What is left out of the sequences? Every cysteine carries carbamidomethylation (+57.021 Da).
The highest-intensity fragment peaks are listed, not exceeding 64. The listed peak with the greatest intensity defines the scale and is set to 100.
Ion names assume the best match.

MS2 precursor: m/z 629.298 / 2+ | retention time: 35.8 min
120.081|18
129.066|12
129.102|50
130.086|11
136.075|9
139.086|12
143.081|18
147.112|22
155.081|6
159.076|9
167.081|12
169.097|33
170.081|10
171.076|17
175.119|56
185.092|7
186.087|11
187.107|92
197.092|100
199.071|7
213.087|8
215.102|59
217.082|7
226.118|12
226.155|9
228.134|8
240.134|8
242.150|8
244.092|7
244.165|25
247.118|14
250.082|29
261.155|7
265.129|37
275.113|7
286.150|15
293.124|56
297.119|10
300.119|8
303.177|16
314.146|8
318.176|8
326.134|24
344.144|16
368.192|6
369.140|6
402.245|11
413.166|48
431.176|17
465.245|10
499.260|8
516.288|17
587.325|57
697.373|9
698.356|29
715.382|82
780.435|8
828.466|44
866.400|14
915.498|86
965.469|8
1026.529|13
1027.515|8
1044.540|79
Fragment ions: none
Interpretation: none found
Neutral mass: 1256.581 Da

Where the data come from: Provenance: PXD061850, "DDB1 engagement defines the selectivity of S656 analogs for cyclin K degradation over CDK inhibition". Sample organism: Homo sapiens. The sample: strain: OCI-AML5; material: cells. The digesting enzyme was trypsin. Which instrument and fragmentation? Q Exactive HF and HCD.